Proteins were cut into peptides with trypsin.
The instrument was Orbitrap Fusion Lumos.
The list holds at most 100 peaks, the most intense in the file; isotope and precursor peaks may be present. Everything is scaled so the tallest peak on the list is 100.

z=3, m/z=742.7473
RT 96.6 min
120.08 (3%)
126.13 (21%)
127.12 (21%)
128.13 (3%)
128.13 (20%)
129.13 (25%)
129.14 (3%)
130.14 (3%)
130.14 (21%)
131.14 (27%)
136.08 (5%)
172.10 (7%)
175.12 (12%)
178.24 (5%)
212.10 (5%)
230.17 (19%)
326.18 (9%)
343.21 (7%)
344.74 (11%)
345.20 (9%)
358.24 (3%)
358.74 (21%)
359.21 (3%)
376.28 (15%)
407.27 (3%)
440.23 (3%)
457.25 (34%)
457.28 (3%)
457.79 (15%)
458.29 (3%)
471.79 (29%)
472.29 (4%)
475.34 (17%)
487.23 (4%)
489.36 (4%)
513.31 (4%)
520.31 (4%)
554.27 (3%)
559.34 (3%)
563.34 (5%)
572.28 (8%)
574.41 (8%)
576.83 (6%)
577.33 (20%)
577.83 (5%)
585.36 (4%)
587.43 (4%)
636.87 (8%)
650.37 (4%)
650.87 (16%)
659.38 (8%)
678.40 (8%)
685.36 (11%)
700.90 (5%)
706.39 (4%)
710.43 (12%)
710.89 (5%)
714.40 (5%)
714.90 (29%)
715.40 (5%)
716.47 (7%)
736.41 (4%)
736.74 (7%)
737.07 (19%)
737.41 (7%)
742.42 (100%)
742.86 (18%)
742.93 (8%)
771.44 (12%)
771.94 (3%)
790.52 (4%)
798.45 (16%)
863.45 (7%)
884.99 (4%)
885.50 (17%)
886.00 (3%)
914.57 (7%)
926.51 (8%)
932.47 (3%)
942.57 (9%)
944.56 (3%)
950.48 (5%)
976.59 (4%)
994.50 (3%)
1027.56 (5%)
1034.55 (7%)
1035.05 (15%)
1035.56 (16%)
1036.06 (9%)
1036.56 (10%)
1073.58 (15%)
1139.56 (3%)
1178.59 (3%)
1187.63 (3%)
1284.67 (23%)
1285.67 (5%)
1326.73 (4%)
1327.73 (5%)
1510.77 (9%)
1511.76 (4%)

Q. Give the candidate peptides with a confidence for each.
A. (tmt)-K(tmt)EPEPNFQLLDNPAR (99%)

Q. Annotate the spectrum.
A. 457.25 y4, 471.79 b4^2+, 714.90 b8^2+, 131.14 tag reporter, 129.13 tag reporter, 1284.67 y11, 126.13 tag reporter, 130.14 tag reporter, 358.74 b2^2+, 127.12 tag reporter, 577.33 b6^2+, 128.13 tag reporter, 737.07 p-NH3^3+, 230.17 tag ion, 885.50 b11^2+, 650.87 b7^2+, 798.45 y7, 1073.58 y9, 771.44 b9^2+, 175.12 y1, 685.36 y6, 942.57 b4, 326.18 y3-NH3, 1510.77 y13, 572.28 y5, 926.51 y8, 914.57 a4, 736.74 p-H2O^3+, 343.21 y3, 716.47 b2, 737.41 p-NH3^3+ iso1, 715.40 b8^2+ iso1, 1285.67 y11 iso1, 212.10 PN internal, 577.83 b6^2+ iso1, 520.31 b5^2+, 1511.76 y13 iso1, 587.43 b1, 706.39 b8-NH3^2+, 487.23 PNFQ internal, 472.29 b4^2+ iso1, 120.08 immonium F, 129.14 tag reporter, 1187.63 y10, 407.27 b3^2+, 886.00 b11^2+ iso1, 771.94 b9^2+ iso1, 440.23 y4-NH3, 128.13 tag reporter, 554.27 y5-H2O, 130.14 tag reporter